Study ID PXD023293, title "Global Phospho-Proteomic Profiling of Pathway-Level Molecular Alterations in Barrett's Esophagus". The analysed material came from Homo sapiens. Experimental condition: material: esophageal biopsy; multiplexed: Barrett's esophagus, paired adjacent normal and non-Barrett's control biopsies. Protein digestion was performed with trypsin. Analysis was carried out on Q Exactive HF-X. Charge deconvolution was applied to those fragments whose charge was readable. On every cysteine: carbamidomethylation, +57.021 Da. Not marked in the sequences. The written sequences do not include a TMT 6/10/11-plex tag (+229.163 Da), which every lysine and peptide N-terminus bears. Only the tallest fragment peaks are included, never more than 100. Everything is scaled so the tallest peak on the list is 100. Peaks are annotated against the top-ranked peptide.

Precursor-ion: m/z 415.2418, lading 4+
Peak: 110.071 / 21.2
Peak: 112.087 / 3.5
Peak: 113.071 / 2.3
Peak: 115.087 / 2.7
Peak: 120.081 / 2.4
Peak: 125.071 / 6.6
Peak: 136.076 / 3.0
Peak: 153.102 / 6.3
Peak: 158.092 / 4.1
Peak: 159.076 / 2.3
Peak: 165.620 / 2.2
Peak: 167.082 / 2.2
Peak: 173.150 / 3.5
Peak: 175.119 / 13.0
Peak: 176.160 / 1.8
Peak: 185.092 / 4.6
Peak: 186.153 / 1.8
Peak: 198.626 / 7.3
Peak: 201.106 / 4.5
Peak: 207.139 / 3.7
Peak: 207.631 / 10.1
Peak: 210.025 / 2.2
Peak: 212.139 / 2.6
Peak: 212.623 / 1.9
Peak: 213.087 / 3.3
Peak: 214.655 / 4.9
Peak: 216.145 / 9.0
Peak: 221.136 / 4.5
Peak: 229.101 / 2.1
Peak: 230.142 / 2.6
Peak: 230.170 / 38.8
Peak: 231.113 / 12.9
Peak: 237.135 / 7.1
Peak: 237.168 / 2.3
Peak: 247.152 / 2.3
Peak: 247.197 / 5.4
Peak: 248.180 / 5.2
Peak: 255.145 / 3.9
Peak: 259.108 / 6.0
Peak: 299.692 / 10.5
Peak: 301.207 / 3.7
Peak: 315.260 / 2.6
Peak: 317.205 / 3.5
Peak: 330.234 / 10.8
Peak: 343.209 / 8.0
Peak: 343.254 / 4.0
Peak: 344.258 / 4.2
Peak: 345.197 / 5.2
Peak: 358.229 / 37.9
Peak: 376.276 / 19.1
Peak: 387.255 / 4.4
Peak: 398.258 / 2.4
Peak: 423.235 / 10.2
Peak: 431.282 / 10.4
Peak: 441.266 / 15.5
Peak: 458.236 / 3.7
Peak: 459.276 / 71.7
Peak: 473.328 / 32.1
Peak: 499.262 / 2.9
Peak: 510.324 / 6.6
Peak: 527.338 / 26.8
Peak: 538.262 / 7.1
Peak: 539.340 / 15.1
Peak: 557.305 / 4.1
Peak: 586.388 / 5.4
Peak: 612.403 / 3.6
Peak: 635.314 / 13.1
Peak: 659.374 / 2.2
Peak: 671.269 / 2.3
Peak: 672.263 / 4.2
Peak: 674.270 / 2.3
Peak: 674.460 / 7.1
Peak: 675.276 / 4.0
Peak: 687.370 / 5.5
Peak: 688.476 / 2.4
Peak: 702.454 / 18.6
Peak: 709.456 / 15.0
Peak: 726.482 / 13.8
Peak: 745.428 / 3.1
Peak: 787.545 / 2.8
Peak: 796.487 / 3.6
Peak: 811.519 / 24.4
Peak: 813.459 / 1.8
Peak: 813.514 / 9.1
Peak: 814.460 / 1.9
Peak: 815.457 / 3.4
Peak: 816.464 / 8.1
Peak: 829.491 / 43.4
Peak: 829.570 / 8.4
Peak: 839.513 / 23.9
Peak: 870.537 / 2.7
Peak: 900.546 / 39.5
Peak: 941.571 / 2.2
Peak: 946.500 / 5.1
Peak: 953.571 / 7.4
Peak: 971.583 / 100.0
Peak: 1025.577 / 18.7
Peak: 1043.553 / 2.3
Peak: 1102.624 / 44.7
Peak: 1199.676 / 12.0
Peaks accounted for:
  112.087 R-NH3 immonium
  159.076 internal-AS
  167.082 internal-SP-H2O
  185.092 internal-SP
  201.106 internal-PM-CO
  229.101 internal-PM
  230.170 cleaved tag
  237.168 y(2)^2+
  330.234 a(1)
  358.229 b(1)
  376.276 y(1)
  398.258 y(5)-H2O^2+
  431.282 a(2)
  441.266 b(2)-H2O
  459.276 b(2)
  473.328 y(2)
  612.403 y(3)-NH3
  659.374 a(4)
  687.370 b(4)
  709.456 y(4)-NH3
  726.482 y(4)
  796.487 y(5)-NH3
  813.514 y(5)
  900.546 y(6)
  953.571 y(7)-H2O
  971.583 y(7)
  1102.624 y(8)
  1199.676 y(9)
Best match: QTPMASSPRPK, 99%
Mods: only the fixed ones
Mass error: -0.4 ppm
Share of listed intensity explained: 51%
From protein: Heterochromatin protein 1-binding protein 3 (HP1BP3, Q5SSJ5)
Residues: 150-160
Precursor neutral mass: 1656.938 Da
Residues the ladder does not order: P8-R9